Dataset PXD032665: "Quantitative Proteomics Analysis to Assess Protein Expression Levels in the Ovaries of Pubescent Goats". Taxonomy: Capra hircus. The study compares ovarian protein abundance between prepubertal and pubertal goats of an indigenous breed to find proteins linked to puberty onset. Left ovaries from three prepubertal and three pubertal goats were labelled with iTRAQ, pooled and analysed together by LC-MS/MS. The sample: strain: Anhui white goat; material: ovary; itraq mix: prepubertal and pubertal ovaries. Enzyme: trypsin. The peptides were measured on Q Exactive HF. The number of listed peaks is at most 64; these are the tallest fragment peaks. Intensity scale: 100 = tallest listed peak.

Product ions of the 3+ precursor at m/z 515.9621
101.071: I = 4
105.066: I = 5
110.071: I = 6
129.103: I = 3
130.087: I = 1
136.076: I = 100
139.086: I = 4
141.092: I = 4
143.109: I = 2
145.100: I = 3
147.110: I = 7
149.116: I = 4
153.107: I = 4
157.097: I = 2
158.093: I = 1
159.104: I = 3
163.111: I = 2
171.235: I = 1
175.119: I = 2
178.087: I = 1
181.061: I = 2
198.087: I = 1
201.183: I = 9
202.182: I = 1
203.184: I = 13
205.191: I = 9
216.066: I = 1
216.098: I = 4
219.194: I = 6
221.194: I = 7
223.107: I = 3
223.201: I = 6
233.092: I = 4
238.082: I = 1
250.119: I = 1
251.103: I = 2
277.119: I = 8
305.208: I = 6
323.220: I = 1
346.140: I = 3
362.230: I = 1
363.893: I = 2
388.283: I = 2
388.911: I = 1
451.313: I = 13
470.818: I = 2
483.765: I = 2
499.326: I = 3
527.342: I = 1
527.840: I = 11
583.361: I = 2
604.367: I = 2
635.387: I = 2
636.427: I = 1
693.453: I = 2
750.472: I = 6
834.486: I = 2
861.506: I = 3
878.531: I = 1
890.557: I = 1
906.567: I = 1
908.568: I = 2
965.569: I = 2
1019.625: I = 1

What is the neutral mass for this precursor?
Taking the proton mass 1.00728 off the m/z and then multiplying by 3 gives 1544.864 Da.

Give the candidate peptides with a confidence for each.
(ac)-AYSQGGGK(itraq8)K(itraq8) (strong)

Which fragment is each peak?
136.08 = imm Y | 451.31 = y1 | 527.84 = y5²⁺ | 277.12 = b2 | 305.21 = tag ion | 101.07 = imm Q | 216.10 = internal SQ | 499.33 = y4²⁺ | 346.14 = b3-H2O | 583.36 = y6-NH3²⁺ | 470.82 = y3²⁺ | 604.37 = internal GGGK(itraq8) | 635.39 = y7²⁺ | 198.09 = internal SQ-H2O

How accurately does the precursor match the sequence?
Calculation gives m/z 515.9663, hence an error of -8.2 ppm.